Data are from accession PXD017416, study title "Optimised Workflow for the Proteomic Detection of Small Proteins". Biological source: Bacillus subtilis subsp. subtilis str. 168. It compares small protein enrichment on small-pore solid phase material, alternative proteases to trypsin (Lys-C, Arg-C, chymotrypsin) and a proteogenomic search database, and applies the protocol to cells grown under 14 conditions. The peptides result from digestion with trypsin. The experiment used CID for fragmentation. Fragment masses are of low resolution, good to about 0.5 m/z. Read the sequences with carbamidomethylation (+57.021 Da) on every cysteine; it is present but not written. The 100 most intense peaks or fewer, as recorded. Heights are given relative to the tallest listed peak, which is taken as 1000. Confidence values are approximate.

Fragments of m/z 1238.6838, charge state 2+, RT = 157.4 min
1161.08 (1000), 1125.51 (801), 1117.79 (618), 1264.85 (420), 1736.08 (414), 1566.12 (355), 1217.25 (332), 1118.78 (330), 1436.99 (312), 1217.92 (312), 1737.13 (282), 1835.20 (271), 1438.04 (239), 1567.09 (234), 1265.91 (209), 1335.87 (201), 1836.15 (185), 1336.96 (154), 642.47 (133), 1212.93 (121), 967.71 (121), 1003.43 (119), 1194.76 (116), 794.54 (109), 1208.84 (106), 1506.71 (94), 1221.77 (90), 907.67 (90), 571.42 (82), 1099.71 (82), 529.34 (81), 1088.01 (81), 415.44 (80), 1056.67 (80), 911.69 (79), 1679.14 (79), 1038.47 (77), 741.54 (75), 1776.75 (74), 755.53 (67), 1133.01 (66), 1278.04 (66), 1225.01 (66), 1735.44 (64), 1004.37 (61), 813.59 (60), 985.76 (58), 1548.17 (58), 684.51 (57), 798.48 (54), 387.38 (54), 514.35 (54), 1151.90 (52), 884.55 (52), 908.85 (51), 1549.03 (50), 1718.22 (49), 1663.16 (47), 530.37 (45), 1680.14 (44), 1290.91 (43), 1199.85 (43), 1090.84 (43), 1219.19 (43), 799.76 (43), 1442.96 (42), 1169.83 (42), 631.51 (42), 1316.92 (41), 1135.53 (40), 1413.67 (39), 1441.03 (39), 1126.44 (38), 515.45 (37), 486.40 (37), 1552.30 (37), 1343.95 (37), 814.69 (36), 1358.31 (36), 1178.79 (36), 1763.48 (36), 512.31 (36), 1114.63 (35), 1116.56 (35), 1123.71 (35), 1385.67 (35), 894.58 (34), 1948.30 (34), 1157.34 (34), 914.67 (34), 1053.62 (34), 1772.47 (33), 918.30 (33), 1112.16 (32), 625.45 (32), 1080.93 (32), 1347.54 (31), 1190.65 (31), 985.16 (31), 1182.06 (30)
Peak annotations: y5 at 631.51, y6 at 794.54, y7 at 907.67, y9 at 1117.79, y10 at 1264.85, y11 at 1335.87, y12 at 1436.99, y13 at 1566.12, y14 at 1679.14, y15 at 1736.08, y16 at 1835.20, y16^2 at 918.30, y17 at 1948.30, y18^2 at 1003.43, y20^2 at 1125.51, y21^2 at 1161.08, b5 at 529.34, b6 at 642.47, b7 at 741.54, b8 at 798.48, b9 at 911.69, b12 at 1212.93, y9-H2O at 1099.71, b11-H2O at 1123.71, b12-H2O at 1194.76, y7+i at 908.85, y9+i at 1118.78, y10+i at 1265.91, y11+i at 1336.96, y12+i at 1438.04, y13+i at 1567.09, y14+i at 1680.14, y15+i at 1737.13, y16+i at 1836.15
Candidate: [Carbamyl]-LAPFGIVGLETAFPLLYTHFVK
Certainty: probable, 85%
Modified residues: carbamylation on the N-terminus
Molecular formula: C122H182N26O29
Precursor mass error: -1.4 ppm
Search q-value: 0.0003
From protein: Dihydroorotase (pyrC, P25995)
Protein's organism: Bacillus subtilis
Order not shown by the fragments: P3-F4, P14-L15, T18-K22